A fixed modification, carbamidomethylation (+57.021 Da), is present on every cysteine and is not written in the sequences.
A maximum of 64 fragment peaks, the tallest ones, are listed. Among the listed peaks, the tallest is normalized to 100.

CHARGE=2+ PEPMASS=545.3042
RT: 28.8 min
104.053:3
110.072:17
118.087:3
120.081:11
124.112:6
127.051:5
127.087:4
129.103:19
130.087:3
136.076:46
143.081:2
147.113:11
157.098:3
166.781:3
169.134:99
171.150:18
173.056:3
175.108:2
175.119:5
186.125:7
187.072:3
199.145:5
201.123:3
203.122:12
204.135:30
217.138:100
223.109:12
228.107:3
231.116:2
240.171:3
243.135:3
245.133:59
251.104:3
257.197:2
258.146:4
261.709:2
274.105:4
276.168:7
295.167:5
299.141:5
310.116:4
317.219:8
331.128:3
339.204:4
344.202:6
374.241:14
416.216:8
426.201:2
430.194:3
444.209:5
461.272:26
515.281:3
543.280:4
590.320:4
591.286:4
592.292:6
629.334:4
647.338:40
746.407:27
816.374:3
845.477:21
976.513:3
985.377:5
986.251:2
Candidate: IMVVGQ[+0.9840]SGLGK
Confidence: confident, 99%
Alternatives: none
Molecular formula: C47H84N12O15S
Precursor error: +3.5 ppm
Intensity explained: 58%
Observed mass: 1088.594 Da
Order not shown by the fragments: none
Peak labels:
104.053:3 [Imm-M]
110.072:17 [unassigned]
118.087:3 [unassigned]
120.081:11 [unassigned]
124.112:6 [unassigned]
127.051:5 [unassigned]
127.087:4 [unassigned]
129.103:19 [y1-H2O]
130.087:3 [y1-NH3]
136.076:46 [unassigned]
143.081:2 [unassigned]
147.113:11 [y1]
157.098:3 [int VG]
166.781:3 [unassigned]
169.134:99 [unassigned]
171.150:18 [int VV-CO]
173.056:3 [unassigned]
175.108:2 [unassigned]
175.119:5 [unassigned]
186.125:7 [y2-H2O]
187.072:3 [int GQ[+0.9840]]
199.145:5 [int VV]
201.123:3 [unassigned]
203.122:12 [int MV-CO]
204.135:30 [y2]
217.138:100 [a2]
223.109:12 [unassigned]
228.107:3 [unassigned]
231.116:2 [int MV]
240.171:3 [unassigned]
243.135:3 [unassigned]
245.133:59 [b2]
251.104:3 [unassigned]
257.197:2 [unassigned]
258.146:4 [int SGL]
261.709:2 [unassigned]
274.105:4 [int GQ[+0.9840]S]
276.168:7 [unassigned]
295.167:5 [unassigned]
299.141:5 [unassigned]
310.116:4 [unassigned]
317.219:8 [y3]
331.128:3 [int GQ[+0.9840]SG]
339.204:4 [unassigned]
344.202:6 [b3]
374.241:14 [y4]
416.216:8 [unassigned]
426.201:2 [unassigned]
430.194:3 [unassigned]
444.209:5 [unassigned]
461.272:26 [y5]
515.281:3 [unassigned]
543.280:4 [unassigned]
590.320:4 [y6]
591.286:4 [unassigned]
592.292:6 [unassigned]
629.334:4 [b6]
647.338:40 [y7]
746.407:27 [y8]
816.374:3 [unassigned]
845.477:21 [y9]
976.513:3 [y10]
985.377:5 [unassigned]
986.251:2 [unassigned]

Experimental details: This sample is of Homo sapiens origin. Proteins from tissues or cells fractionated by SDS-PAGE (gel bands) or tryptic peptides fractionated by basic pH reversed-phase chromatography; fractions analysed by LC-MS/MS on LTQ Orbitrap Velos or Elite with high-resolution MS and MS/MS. Recorded for this sample: clinical group: histologically normal; time: adult; material: monocytes; extract: basic reversed-phase peptide fractionation; method: basic reversed-phase fractionation, LTQ Orbitrap Velos; fraction: 22. Note that fragmentation was by HCD.